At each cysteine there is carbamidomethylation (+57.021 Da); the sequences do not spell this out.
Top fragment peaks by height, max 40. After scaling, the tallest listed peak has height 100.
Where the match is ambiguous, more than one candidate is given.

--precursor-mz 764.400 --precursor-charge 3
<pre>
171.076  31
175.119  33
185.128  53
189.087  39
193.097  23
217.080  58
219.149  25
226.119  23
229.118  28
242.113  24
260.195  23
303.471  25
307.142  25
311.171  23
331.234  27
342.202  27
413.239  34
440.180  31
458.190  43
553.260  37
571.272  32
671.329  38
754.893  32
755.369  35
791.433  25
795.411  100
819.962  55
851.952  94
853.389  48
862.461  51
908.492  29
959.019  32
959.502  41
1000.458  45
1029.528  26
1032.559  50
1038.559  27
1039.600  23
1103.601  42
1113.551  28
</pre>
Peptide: TDGTTILGADDKAGLAAM[+15.9949]LEAIK, 0.99
Modified residues: oxidation on M18 | Bonds covered: 11 of 22 | Protein: Deacylase (BATR1942_10265, A0ABM5LYL4) | Organism: Bacillus atrophaeus | Precursor neutral mass: 2290.178 Da | Residues whose order the peaks leave open: T1-D2, G3-T4, G8-K12, G14-L15, A17-E20, I22-K23
Ions assigned: 185.128 internal LA; 189.087 a2; 217.080 b2; 260.195 y2; 331.234 y3; 458.190 b5-H2O; 571.272 b6-H2O; 791.433 y7; 795.411 y16^2+; 851.952 y17^2+; 862.461 y8; 908.492 y18^2+; 959.019 y19^2+; 1029.528 y21-NH3^2+; 1032.559 y10; 1103.601 y11

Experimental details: This one is from Bacillus atrophaeus ATCC 9372. Sample conditions: strain: ATCC 9372; material: spores; extract: SDS-PAGE single band, trypsin digest. The digesting enzyme was trypsin. Instrument: Q Exactive HF.